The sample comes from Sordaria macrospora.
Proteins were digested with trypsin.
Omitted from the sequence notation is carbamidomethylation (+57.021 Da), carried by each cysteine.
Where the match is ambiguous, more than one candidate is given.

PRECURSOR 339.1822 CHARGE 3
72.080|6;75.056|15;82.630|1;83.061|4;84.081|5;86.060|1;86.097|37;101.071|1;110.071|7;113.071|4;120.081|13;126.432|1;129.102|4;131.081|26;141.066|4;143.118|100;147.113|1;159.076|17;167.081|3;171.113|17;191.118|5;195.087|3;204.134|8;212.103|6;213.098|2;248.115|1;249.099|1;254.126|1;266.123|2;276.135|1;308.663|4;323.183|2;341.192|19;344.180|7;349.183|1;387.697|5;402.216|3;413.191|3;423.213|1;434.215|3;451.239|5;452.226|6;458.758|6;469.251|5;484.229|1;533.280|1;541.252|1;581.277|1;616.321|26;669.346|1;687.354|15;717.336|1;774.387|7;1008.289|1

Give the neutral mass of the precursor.
Take the m/z, subtract 1.00728, multiply what remains by 3, and you get 1014.525 Da.

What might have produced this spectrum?
GIASAFQHGK, 99%

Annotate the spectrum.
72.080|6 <n/a>;75.056|15 <n/a>;82.630|1 <n/a>;83.061|4 <n/a>;84.081|5 <Imm-K-NH3>;86.060|1 <n/a>;86.097|37 <Imm-L/I>;101.071|1 <Imm-Q>;110.071|7 <Imm-H>;113.071|4 <n/a>;120.081|13 <Imm-F>;126.432|1 <n/a>;129.102|4 <y(1)-H2O>;131.081|26 <int. AS-CO>;141.066|4 <int. AS-H2O>;143.118|100 <a(2)>;147.113|1 <y(1)>;159.076|17 <int. AS>;167.081|3 <n/a>;171.113|17 <b(2)>;191.118|5 <n/a>;195.087|3 <int. HG>;204.134|8 <y(2)>;212.103|6 <n/a>;213.098|2 <n/a>;248.115|1 <n/a>;249.099|1 <n/a>;254.126|1 <n/a>;266.123|2 <int. QH>;276.135|1 <int. FQ>;308.663|4 <y(5)(2+)>;323.183|2 <y(3)-H2O>;341.192|19 <y(3)>;344.180|7 <y(6)(2+)>;349.183|1 <n/a>;387.697|5 <y(7)(2+)>;402.216|3 <n/a>;413.191|3 <int. FQH>;423.213|1 <y(8)(2+)>;434.215|3 <n/a>;451.239|5 <y(4)-H2O>;452.226|6 <y(4)-NH3>;458.758|6 <n/a>;469.251|5 <y(4)>;484.229|1 <int. AFQH>;533.280|1 <n/a>;541.252|1 <n/a>;581.277|1 <n/a>;616.321|26 <y(5)>;669.346|1 <n/a>;687.354|15 <y(6)>;717.336|1 <n/a>;774.387|7 <y(7)>;1008.289|1 <n/a>

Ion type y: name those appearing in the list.
y1, y2, y3, y4, y5, y6, y7 and y8.

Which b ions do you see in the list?
b2.

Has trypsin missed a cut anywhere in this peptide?
None present.

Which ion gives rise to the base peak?
The ion a(2) gives the peak at m/z 143.118; it corresponds to the first 2 residues (GI), charge 1+, minus CO.